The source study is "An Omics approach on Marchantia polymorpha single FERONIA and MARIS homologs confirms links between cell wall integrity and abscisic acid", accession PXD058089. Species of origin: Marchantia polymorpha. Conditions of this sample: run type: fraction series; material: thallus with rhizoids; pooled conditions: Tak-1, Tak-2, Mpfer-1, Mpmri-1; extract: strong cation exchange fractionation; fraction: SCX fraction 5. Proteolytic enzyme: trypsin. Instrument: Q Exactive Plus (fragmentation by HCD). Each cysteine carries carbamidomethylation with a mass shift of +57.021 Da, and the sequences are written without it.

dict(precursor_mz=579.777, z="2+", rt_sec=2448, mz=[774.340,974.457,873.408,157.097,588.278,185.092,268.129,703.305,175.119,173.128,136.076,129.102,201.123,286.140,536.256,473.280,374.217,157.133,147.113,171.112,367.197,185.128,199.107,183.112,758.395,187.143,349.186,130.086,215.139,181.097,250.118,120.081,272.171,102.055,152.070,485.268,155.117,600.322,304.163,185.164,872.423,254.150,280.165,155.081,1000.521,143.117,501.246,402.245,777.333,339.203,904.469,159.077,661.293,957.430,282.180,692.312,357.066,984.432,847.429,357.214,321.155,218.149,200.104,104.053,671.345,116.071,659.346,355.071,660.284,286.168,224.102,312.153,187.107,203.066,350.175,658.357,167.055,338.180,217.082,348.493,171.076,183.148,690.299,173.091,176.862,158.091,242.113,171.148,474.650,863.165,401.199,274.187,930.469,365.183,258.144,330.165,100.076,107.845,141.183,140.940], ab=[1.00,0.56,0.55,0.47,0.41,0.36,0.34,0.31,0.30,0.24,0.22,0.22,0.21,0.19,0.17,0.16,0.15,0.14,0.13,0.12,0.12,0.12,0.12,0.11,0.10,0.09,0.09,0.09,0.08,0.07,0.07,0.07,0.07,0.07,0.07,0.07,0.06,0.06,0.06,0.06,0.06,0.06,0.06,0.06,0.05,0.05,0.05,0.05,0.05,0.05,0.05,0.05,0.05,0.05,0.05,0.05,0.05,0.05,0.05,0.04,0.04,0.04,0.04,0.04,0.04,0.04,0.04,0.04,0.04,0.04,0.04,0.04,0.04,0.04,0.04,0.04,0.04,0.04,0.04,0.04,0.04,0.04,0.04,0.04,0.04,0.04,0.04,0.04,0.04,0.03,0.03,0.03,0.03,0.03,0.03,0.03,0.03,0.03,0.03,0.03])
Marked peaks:
- y(1) +R, 175.119
- y(2) +Y, 338.180
- y(3) +Y, 501.246
- y(4) +S, 588.278
- y(5) +D, 703.305
- y(6) +A, 774.340
- y(7) +V, 873.408
- y(8) +T, 974.457
- y(9)^2+ +P, 536.256
- b(2) +SP, 185.092
- b(3) +T, 286.140
- b(9), 984.432
- y(1)-NH3, 158.091
- y(2)-NH3, 321.155
- y(8)-NH3, 957.430
- b(3)-H2O, 268.129
- b(4)-H2O, 367.197
- a(2), 157.097
- a(3), 258.144
- int(VA-CO), 143.117
- int(VA), 171.112
- int(TV-CO), 173.128
- int(PT-H2O), 181.097
- int(TV-H2O), 183.112
- int(PT), 199.107
- int(TV), 201.123
- int(DS), 203.066
- Y immonium, 136.076
Possible sequences:
- SPTVADSYYR - 99%
Molecular formula: C51H75N13O18; Theoretical neutral mass: 1157.5353 Da; Matched intensity: 60%; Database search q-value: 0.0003